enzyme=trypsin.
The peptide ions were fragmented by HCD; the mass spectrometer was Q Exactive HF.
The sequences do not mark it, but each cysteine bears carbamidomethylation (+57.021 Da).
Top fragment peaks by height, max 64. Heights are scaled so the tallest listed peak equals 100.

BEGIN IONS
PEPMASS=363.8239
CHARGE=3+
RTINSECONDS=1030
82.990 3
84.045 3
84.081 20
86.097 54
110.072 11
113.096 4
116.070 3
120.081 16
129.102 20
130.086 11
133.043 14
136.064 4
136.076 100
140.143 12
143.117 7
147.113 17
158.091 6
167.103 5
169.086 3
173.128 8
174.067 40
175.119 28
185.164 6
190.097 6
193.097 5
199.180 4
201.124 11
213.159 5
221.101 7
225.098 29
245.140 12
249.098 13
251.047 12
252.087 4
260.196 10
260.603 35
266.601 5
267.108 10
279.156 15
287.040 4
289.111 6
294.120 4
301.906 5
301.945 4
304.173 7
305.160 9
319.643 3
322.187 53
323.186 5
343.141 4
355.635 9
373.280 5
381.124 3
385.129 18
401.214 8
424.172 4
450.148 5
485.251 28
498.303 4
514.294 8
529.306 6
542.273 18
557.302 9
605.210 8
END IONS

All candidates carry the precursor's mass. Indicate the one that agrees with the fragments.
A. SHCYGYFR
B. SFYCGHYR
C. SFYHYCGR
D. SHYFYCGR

Choice A, SHCYGYFR. b and y ions matched in the spectrum: 7 for A, 1 for B, 1 for C and 2 for D.

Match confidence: almost certain, 98%
Peak assignments: 175.119 is y1 | 322.187 is y2 | 485.251 is y3 | 542.273 is y4 | 225.098 is b2 | 385.129 is b3 | 605.210 is b5 | 158.091 is y1-NH3 | 305.160 is y2-NH3 | 381.124 is int CYG | 110.072 is immonium H | 120.081 is immonium F | 133.043 is immonium C(cam) | 136.076 is immonium Y